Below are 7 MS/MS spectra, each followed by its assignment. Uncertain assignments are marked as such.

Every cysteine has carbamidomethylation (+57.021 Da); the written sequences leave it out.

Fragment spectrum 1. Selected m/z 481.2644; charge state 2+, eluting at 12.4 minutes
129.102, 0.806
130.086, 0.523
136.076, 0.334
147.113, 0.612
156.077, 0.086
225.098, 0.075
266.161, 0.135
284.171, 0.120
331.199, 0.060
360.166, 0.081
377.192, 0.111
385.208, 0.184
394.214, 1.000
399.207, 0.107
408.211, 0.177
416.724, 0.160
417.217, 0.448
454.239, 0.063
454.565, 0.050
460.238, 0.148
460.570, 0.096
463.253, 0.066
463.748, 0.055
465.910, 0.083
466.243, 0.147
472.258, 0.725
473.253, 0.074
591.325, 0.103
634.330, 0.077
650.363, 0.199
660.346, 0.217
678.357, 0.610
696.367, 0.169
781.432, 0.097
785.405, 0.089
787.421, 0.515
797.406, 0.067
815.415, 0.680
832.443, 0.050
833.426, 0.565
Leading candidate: YGRITSHK (99%)
Explained peaks:
ion	m/z
y1	147.113
y2	284.171
b3	377.192
b5	591.325
b6	678.357
b7	815.415
b7(2+)	408.211
y1-18	129.102
y1-17	130.086
y2-18	266.161
y4-18	454.239
y7-17	781.432
b3-17	360.166
b4-17	473.253
b6-18	660.346
b7-18	797.406
b7-18(2+)	399.207
a6	650.363
a7	787.421
int(SH)	225.098
immonium Y	136.076

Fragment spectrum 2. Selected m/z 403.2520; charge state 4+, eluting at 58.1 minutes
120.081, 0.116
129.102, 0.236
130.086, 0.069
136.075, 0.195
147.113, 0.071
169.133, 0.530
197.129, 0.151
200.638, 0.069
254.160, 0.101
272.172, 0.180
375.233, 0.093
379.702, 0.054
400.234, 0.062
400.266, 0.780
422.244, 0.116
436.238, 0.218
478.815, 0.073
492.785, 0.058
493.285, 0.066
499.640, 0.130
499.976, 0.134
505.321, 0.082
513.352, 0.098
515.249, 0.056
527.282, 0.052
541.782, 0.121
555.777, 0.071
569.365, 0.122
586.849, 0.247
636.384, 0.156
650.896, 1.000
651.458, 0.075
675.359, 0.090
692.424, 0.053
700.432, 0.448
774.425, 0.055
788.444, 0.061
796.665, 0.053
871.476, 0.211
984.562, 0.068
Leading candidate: IPVYQRGGIIIPRK (99%)
Explained peaks:
ion	m/z
y1	147.113
y3	400.266
y3(2+)	200.638
y4	513.352
y10(2+)	569.365
y11(2+)	650.896
y12(2+)	700.432
y13(3+)	499.640
b8	871.476
b8(2+)	436.238
b9	984.562
b9(2+)	492.785
y1-18	129.102
y1-17	130.086
int(PV-28)	169.133
int(PV)	197.129
int(PR)	254.160
immonium Y	136.075
b9(2+)+i	493.285
y13(3+)+i	499.976

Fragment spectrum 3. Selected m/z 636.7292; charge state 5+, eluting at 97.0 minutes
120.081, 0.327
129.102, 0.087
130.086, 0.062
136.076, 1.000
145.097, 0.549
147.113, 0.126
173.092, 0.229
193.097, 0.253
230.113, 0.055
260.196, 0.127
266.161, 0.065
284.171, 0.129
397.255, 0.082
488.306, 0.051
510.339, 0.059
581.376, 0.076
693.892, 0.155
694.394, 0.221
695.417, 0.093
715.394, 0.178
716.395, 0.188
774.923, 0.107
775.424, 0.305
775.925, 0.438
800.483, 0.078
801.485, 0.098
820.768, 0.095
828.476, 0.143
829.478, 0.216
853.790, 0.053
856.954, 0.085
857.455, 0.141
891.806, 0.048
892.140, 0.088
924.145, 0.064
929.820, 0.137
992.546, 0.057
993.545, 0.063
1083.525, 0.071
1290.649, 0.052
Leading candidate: TAGYNNVNVRNFTTSWRDGLAFNAIIHK (90%)
Explained peaks:
ion	m/z
y1	147.113
y2	284.171
y3	397.255
y4	510.339
y5	581.376
y6	695.417
y21(3+)	820.768
y22(3+)	853.790
y23(3+)	891.806
y24(3+)	929.820
b2	173.092
b3	230.113
y1-18	129.102
y1-17	130.086
y2-18	266.161
a2	145.097
immonium F	120.081
immonium Y	136.076
y23(3+)+i	892.140

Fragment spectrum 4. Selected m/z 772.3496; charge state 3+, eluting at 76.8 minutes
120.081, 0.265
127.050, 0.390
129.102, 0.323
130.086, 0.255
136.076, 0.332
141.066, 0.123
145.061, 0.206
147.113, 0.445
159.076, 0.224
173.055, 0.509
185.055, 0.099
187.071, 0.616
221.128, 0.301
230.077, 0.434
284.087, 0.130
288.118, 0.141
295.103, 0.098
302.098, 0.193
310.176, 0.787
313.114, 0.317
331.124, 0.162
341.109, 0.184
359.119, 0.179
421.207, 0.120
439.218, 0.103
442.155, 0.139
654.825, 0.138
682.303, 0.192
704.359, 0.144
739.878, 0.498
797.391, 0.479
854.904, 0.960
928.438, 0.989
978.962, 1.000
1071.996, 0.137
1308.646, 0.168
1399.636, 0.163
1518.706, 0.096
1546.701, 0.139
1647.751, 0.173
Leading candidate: GDGETFDDAVEERVINEEYK (99%)
Explained peaks:
ion	m/z
y1	147.113
y2	310.176
y3	439.218
y5	682.303
y10	1308.646
y10(2+)	654.825
y11(2+)	704.359
y12(2+)	739.878
y13(2+)	797.391
y14(2+)	854.904
y15(2+)	928.438
y16(2+)	978.962
y18(2+)	1071.996
b2	173.055
b3	230.077
b4	359.119
y1-18	129.102
y1-17	130.086
y3-18	421.207
b4-18	341.109
b5-18	442.155
a2	145.061
a4	331.124
int(GE-28)	159.076
int(GE)	187.071
int(DGE-18)	284.087
int(GET)	288.118
int(DGE)	302.098
immonium F	120.081
immonium Y	136.076

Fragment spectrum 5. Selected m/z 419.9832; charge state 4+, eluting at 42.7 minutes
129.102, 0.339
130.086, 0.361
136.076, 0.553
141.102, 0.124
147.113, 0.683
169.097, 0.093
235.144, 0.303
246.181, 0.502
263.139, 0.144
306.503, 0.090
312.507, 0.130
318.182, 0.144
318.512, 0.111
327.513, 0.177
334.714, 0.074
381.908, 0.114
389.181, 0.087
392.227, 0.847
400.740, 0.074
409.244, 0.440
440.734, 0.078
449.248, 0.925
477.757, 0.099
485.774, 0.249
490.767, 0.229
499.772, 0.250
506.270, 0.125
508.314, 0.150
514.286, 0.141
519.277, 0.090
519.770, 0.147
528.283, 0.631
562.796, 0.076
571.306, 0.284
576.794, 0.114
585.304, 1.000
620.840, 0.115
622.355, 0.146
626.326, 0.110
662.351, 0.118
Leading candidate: LRIREDNTGNVYVK (99%)
Explained peaks:
ion	m/z
y1	147.113
y2	246.181
y3	409.244
y4	508.314
y5	622.355
b5(2+)	334.714
b6(2+)	392.227
b7(2+)	449.248
b8(2+)	499.772
b9(2+)	528.283
b10(2+)	585.304
y1-18	129.102
y1-17	130.086
y6-17	662.351
b7-17(2+)	440.734
b8-18(2+)	490.767
b9-18(2+)	519.277
b9-17(2+)	519.770
b10-17(2+)	576.794
b11-17(2+)	626.326
int(VY-28)	235.144
int(VY)	263.139
immonium Y	136.076

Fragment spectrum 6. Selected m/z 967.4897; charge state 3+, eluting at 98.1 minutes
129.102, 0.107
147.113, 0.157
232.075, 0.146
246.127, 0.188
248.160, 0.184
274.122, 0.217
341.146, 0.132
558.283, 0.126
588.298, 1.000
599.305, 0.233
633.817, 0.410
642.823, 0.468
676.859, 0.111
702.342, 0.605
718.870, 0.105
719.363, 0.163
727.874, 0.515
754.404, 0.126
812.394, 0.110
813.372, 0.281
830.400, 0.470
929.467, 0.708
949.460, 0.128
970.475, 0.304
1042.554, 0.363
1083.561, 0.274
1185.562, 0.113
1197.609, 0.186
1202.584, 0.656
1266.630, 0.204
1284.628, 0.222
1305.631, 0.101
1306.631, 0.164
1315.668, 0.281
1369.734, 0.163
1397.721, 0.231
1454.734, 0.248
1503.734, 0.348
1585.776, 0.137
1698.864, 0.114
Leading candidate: ACLGRPVTDLNSIGMLCIVQNPDQTK (99%)
Explained peaks:
ion	m/z
y1	147.113
y2	248.160
y4(2+)	246.127
y5	588.298
y6	702.342
y7	830.400
y8	929.467
y9	1042.554
y10	1202.584
y11	1315.668
y13	1503.734
b2	232.075
b5	558.283
b7	754.404
b9	970.475
b10	1083.561
b11	1197.609
b11(2+)	599.305
b12	1284.628
b12(2+)	642.823
b13	1397.721
b14	1454.734
b14(2+)	727.874
b15	1585.776
b16	1698.864
y1-18	129.102
y7-18	812.394
y7-17	813.372
y10-17	1185.562
b12-18	1266.630
b12-18(2+)	633.817
b14-18(2+)	718.870
b14-17(2+)	719.363
a13	1369.734
int(CL)	274.122
int(PDQ)	341.146

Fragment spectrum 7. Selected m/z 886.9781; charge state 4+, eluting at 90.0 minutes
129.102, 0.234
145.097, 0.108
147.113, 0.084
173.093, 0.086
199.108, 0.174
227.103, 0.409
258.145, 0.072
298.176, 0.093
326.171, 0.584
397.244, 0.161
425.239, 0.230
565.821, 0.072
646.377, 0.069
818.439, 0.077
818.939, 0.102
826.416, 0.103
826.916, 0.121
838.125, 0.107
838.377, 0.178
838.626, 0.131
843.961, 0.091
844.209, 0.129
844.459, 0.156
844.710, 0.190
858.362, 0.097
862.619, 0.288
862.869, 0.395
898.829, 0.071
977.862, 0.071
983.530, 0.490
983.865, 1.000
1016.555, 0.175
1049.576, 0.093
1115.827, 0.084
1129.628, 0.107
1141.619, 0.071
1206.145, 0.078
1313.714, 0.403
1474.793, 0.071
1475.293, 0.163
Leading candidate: ATPEVVPSLLQEANKPATEQKPSPGVMVSPTTLK (60%)
Explained peaks:
ion	m/z
y1	147.113
y6	646.377
y11	1129.628
y13	1313.714
y28(2+)	1474.793
y28(3+)	983.530
y29(3+)	1016.555
y30(3+)	1049.576
y32(4+)	843.961
b2	173.093
y1-18	129.102
a2	145.097
int(PSL)	298.176
int(PEV)	326.171
int(VPSL)	397.244
int(PEVV)	425.239
y32(4+)+i	844.209
y32(4+)+2i	844.459
y32(4+)+3i	844.710
y28(3+)+i	983.865
y28(2+)+i	1475.293

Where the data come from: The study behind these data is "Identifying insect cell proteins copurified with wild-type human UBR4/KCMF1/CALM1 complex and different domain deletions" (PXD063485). Sample source (organism): Trichoplusia ni. Recorded for this sample: strain: High Five cells; material: purified recombinant human UBR4/KCMF1/CALM1 complex with copurified insect proteins; extract: HisTrap affinity and size-exclusion purification. Protease: trypsin. Acquisition: HCD on Orbitrap Exploris 480.